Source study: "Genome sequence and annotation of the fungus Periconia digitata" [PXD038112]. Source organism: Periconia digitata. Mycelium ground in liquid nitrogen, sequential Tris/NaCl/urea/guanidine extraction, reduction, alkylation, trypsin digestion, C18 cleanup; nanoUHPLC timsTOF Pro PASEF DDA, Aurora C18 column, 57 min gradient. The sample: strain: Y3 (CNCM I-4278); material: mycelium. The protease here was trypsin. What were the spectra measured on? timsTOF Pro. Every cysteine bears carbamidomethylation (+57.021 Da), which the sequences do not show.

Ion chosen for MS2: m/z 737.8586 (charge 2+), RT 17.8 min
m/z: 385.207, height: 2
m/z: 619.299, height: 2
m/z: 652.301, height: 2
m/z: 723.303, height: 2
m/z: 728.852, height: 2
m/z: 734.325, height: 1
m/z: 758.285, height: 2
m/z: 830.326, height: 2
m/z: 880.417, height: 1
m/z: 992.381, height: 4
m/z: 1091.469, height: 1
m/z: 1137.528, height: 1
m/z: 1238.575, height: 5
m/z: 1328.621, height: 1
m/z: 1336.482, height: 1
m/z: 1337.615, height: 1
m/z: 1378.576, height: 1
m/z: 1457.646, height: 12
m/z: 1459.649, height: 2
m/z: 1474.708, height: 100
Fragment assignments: precursor-H2O²⁺ at 728.852; y10 at 1137.528; y11 at 1238.575; b12 at 1328.621; precursor at 1474.708
Peptide call: HVTQEDFDLATAK
Confidence in the match: 75%
Observed mass: 1473.703 Da